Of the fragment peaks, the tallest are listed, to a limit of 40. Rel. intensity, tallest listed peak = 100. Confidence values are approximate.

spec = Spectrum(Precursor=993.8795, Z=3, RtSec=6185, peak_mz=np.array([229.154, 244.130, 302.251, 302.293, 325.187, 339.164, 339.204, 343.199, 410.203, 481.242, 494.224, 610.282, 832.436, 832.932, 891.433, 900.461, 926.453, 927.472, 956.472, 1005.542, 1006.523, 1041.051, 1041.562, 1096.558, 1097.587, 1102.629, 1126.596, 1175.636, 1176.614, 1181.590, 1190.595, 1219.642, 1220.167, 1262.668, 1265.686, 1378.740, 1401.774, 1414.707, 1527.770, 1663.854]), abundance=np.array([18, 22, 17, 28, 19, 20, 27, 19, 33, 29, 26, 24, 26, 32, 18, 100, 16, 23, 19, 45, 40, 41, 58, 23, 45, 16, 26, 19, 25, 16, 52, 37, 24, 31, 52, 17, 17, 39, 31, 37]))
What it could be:
- VGVSLSSGVIAGVAAAIISHPADSLLSM[Oxidation]VNK (confidence 90%)
PTMs: oxidation on M28
Molecular formula: C130H223N35O42S
Precursor error: +1.9 ppm
Share of listed intensity explained: 39%
Cleavages seen: 10 of 30
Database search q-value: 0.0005
Species: Ectocarpus siliculosus
Precursor neutral mass: 2978.617 Da
Peak annotations:
1041.562	y21++ iso1
1190.595	y11+
1097.587	y22++
1005.542	y20++
1041.051	y21++
1414.707	y13+
1262.668	y26++
1527.770	y14+
1126.596	y11-CH4SO+
927.472	y18++
244.130	y2-NH3+
1175.636	y24++
343.199	b4+
325.187	b4-H2O+

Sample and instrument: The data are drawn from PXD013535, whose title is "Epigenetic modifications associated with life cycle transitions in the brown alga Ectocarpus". Material from Ectocarpus siliculosus was analysed. The sample: strain: Ec32; material: histones from isolated nuclei; extract: acid-extracted histones, SDS-PAGE gel band, protease digest. Proteolysis: trypsin. The mass spectrometer used was Q Exactive HF-X, with HCD as the fragmentation method.